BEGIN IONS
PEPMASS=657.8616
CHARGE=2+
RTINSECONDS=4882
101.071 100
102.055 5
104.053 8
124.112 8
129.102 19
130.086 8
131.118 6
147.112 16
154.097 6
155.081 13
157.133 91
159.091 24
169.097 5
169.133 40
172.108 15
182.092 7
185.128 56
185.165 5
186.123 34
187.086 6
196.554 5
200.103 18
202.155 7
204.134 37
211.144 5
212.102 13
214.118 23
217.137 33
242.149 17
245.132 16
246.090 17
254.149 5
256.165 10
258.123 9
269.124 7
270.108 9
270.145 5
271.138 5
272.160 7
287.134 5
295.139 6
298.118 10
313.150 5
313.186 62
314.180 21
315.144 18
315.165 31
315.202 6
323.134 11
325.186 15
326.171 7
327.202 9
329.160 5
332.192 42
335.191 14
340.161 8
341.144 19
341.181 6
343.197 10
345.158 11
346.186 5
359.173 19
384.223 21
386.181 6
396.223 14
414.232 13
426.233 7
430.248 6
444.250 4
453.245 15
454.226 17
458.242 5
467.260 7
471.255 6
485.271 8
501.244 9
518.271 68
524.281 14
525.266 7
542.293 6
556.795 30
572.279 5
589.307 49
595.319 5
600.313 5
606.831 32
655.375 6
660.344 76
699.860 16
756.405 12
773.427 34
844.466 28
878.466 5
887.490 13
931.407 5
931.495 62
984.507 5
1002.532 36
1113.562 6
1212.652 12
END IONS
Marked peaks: Q immonium (101.071), a2 (157.133), y6 (660.344), y4 (518.271), y9 (931.495), b3 (313.186), b2 (185.128), y5 (589.307), y3 (332.192), y2 (204.134), y10 (1002.532), y7 (773.427), y2-H2O (186.123), y3-NH3 (315.165), y11-H2O++ (556.795), y8 (844.466), W immonium (159.091), b4 (384.223), y3-H2O (314.180), y1-H2O (129.102), int(WQ) (315.144), int(QA) (200.103), int(LQ) (242.149), b5-NH3 (454.226), y1 (147.112), b5-H2O (453.245), int(QA-CO) (172.108), b6-H2O (524.281), y7-NH3 (756.405), int(ASAL) (343.197), int(ALA) (256.165), int(ALAA) (327.202), int(AW) (258.123), y4-NH3 (501.244), y1-NH3 (130.086), int(QAS-H2O) (269.124), b6-NH3 (525.266), int(SAL) (272.160), b6 (542.293), int(AWQ) (386.181), y11-NH3 (1113.562), b5 (471.255), b7 (655.375), int(AAW) (329.160), int(SAL-H2O) (254.149), y5-NH3 (572.279), int(QAS) (287.134)
Proposed peptides:
1. ALQASALAAWQGK - secure
Elemental formula: C59H95N17O17
Theoretical neutral mass: 1313.7092 Da
Precursor mass error: -0.4 ppm
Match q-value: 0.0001
Protein: Fructose-bisphosphate aldolase B (aldob, P53447)
Species: Sparus aurata

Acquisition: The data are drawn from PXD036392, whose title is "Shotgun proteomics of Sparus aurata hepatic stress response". Derived from Sparus aurata. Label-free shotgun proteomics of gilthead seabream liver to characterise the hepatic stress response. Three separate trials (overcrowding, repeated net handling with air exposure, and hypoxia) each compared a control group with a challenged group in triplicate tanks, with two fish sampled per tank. Conditions of this sample: material: liver; trial: net handling; time: 45 days. The digest was prepared with trypsin. MS used: Q Exactive.